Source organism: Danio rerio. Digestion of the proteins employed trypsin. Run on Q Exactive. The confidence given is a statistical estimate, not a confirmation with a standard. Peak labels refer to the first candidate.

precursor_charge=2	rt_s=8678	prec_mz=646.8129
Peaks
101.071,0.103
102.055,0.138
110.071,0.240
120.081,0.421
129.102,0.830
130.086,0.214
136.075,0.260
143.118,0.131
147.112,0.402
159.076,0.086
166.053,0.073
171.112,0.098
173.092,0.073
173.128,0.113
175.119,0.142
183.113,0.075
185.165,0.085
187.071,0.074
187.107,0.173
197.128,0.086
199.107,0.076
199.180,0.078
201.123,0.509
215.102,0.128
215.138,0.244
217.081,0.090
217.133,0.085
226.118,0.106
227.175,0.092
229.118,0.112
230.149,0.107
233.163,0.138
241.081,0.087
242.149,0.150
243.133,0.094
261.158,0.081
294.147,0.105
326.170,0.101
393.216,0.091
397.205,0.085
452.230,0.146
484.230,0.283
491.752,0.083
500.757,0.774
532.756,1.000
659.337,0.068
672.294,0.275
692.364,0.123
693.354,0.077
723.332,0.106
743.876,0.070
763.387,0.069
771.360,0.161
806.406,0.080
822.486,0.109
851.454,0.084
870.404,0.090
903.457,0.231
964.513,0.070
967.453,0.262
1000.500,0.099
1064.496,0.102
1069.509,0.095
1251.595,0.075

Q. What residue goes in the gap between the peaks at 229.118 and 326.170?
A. The residue mass of proline (P) is 97.053, which matches the gap of 97.052.

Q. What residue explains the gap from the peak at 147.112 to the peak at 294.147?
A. The distance between the peaks is 147.035, which fits the residue mass of methionine (M) with oxidation, 147.035.

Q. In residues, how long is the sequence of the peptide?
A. 11 residues.

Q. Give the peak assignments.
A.
101.071: immonium Q
120.081: immonium F
129.102: y1-H2O
130.086: y1-NH3
147.112: y1
201.123: a2
229.118: b2
230.149: y2-CH4SO
294.147: y2
326.170: b3
393.216: y3
452.230: y8-CH4SO++
484.230: y8++
500.757: y9-CH4SO++
532.756: y9++
659.337: y6-CH4SO
672.294: int(PPFSQD)
723.332: y6
806.406: y7-CH4SO
870.404: y7
903.457: y8-CH4SO
967.453: y8
1064.496: y9

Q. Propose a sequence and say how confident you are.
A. {"DIPPFSQDVM[Oxidation]K": "99%"}